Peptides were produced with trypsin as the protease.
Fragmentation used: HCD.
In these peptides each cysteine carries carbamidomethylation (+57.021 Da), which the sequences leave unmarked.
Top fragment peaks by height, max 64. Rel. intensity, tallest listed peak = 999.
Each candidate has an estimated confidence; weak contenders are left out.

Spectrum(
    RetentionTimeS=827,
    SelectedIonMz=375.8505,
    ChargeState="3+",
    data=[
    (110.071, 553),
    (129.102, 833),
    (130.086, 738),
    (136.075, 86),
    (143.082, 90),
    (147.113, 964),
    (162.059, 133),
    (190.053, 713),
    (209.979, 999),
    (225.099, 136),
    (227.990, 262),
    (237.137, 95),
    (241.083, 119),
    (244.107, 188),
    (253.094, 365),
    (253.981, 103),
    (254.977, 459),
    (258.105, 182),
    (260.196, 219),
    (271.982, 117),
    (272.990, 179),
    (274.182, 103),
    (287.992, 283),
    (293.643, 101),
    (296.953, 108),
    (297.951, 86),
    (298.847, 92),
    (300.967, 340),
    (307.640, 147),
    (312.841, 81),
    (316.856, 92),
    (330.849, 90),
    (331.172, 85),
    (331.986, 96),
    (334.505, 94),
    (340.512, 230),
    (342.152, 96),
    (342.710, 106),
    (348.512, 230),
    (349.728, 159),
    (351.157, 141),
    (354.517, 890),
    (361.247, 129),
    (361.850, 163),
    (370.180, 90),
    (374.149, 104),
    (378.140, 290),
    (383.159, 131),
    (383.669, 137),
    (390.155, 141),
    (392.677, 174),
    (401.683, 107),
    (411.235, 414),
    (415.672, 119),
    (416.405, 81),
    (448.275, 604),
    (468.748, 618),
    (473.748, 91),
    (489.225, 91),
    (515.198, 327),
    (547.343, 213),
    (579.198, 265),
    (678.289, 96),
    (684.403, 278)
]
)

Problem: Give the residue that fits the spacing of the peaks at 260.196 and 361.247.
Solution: Subtraction gives 101.051, which matches the residue mass of threonine (T) (101.048).

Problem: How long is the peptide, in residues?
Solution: Its length is 9 residues.

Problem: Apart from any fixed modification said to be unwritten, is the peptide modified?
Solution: Yes: acetylation on the N-terminus and oxidation on M1.

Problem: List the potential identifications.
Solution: [+42.0106]-M[+15.9949]DHHVSTIK
Confidence in the match: very high

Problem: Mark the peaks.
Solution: 110.071 H immonium, 129.102 y1-H2O, 130.086 y1-NH3, 147.113 y1, 162.059 a1, 190.053 b1, 241.083 b2-CH4SO, 260.196 y2, 354.517 parent-CH4SO³⁺, 361.247 y3, 374.149 b6-H2O²⁺, 378.140 b3-CH4SO, 411.235 y7²⁺, 448.275 y4, 468.748 y8²⁺, 515.198 b4-CH4SO, 547.343 y5, 579.198 b4, 684.403 y6

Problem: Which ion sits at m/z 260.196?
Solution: Peak m/z 260.196 -> y2: the last 2 residues (IK), charge 1+.

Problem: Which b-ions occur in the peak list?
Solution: b1 and b4.